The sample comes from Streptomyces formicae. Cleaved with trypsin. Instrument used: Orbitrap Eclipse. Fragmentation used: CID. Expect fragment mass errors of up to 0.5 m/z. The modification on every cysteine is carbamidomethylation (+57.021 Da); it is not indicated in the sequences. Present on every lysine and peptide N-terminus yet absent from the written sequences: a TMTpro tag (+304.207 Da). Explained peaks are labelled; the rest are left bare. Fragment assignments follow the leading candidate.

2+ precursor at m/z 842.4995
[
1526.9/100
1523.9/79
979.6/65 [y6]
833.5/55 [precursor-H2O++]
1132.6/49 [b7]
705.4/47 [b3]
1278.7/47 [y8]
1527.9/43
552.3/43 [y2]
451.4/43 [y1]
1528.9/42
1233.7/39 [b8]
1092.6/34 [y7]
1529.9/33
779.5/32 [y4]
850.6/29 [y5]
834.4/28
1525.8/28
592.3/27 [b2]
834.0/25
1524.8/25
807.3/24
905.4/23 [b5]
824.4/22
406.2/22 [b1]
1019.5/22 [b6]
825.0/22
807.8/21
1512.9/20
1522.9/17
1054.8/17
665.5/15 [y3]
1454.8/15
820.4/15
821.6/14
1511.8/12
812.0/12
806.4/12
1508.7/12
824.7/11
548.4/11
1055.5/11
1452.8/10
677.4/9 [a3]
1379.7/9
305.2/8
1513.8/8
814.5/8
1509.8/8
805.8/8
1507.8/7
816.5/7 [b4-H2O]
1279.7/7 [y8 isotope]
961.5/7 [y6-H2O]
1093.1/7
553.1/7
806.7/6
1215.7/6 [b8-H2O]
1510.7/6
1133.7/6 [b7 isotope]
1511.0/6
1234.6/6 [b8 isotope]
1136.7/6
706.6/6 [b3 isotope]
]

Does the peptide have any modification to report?
None to report.

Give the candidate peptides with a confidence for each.
TWIEANLTK 99%

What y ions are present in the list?
y1, y2, y3, y4, y5, y6, y7 and y8.

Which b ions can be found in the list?
b1, b2, b3, b5, b6, b7 and b8.

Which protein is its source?
Protein translocase subunit SecY (secY, A0A291QEF6), residues 304 to 312.

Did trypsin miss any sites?
None were missed.